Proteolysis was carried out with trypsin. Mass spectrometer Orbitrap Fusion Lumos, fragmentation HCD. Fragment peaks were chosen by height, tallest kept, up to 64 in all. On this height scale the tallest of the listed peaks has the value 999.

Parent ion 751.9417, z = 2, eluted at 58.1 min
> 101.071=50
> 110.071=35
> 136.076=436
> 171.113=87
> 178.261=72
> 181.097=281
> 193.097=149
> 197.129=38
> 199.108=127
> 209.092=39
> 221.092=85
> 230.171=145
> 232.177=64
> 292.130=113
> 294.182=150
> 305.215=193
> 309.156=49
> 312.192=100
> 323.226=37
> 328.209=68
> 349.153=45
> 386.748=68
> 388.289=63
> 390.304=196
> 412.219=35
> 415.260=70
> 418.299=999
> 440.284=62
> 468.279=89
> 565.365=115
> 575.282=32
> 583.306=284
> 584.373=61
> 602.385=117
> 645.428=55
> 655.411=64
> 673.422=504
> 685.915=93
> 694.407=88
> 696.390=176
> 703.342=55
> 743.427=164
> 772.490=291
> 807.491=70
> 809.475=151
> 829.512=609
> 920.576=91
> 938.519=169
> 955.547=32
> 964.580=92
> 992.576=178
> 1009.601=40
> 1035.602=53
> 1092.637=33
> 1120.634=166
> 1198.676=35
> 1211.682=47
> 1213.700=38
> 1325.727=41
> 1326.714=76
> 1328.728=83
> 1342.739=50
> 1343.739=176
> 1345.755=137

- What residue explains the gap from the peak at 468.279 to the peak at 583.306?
  Gap 115.027: aspartate (D), residue mass 115.027.

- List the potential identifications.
  [TMTpro]-YDIIADGK[TMTpro], 98%

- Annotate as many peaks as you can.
  694.407 [y4], 807.491 [y5], 920.576 [y6], 1035.602 [y7], 468.279 [b1], 583.306 [b2], 696.390 [b3], 809.475 [b4], 440.284 [a1], 743.427 [p-NH3(2+)], 136.076 [imm. Y], 305.215 [whole tag]

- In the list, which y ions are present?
  y4, y5, y6 and y7.

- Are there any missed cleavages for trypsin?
  No, none.

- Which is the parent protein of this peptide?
  Titin (Ttn, A2ASS6), residues 14386 to 14393.